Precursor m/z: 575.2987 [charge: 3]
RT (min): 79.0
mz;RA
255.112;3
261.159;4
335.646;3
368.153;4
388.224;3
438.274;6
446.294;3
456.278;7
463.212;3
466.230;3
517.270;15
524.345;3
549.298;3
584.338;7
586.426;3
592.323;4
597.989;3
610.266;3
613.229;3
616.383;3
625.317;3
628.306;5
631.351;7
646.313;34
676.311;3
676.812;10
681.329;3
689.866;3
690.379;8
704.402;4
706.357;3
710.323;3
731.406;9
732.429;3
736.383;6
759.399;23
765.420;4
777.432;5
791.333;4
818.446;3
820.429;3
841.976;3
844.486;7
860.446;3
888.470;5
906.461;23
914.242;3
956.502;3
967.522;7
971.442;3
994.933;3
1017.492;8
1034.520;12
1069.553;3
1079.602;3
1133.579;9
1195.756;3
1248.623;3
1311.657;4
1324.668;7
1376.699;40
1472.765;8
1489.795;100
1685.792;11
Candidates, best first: {"SFIDKVQFLEQQNK": "99%"}
Formula: C78H122N20O24 | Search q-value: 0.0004 | Species: Homo sapiens | Observed mass: 1722.874 Da | Termini: one end was not made by the enzyme | Order not fixed by the main ion series: S1-F2, N13-K14
Ion assignments:
y12	1489.80
y11	1376.70
y5	646.31
y6	759.40
y7	906.46
y4	517.27
y8	1034.52
y9	1133.58
y8-NH3	1017.49
b6	690.38
y12-NH3	1472.77
y10²⁺	631.35
int. IDKV	456.28
y7-H2O	888.47
y5-H2O	628.31
y2	261.16
b4	463.21
b7	818.45

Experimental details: The sample was taken from Homo sapiens. Sample conditions: material: esophageal biopsy. The protease used was trypsin. MS/MS acquired on timsTOF Pro 2.